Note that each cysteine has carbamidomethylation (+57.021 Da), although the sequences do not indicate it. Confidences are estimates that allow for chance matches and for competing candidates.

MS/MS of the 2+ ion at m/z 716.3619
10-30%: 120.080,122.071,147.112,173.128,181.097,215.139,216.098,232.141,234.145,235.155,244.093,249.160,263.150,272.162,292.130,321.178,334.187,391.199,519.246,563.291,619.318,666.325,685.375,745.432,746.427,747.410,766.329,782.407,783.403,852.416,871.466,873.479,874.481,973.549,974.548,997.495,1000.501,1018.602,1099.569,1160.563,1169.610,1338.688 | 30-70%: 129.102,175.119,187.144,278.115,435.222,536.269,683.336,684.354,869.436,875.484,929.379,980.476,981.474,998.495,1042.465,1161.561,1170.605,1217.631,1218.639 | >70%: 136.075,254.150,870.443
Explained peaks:
m/z 147.112: y1 +K
m/z 234.145: y2 +S
m/z 321.178: y3 +S
m/z 536.269: y5 +TN
m/z 683.336: y6 +F
m/z 782.407: y7 +V
m/z 869.436: y8 +S
m/z 1160.563: y10 +YQ
m/z 272.162: b3 +ASI
m/z 435.222: b4 +Y
m/z 563.291: b5 +Q
m/z 997.495: b9
m/z 129.102: y1-18
m/z 519.246: y5-17
m/z 852.416: y8-17
m/z 254.150: b3-18
m/z 980.476: b9-17
m/z 120.080: immonium F
m/z 136.075: immonium Y
m/z 981.474: b9-17+i
What it could be:
- ASIYQSVFTNSSK [99%]
Modified residues: none
Formula: C63H98N16O22
Monoisotopic mass: 1430.7042 Da
Precursor error: +3.6 ppm
Bonds covered: 10 of 12
Measured neutral mass: 1430.709 Da
Residues the ladder does not order: A1-I3

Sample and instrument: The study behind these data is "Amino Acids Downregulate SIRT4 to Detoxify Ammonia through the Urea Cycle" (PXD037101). The sample is from Mus musculus. The study asks how amino acids regulate ammonia removal and shows that SIRT4 removes lysine carbamylation from ornithine transcarbamylase (OTC K307) to inactivate it. These two runs are carbamyl-lysine-enriched peptide analyses of mouse liver, used to screen for carbamylated proteins. Conditions of this sample: material: liver; extract: carbamyl-lysine peptide immunoenrichment. Protein cleavage by trypsin. Data were collected with HCD fragmentation on Orbitrap Fusion Lumos.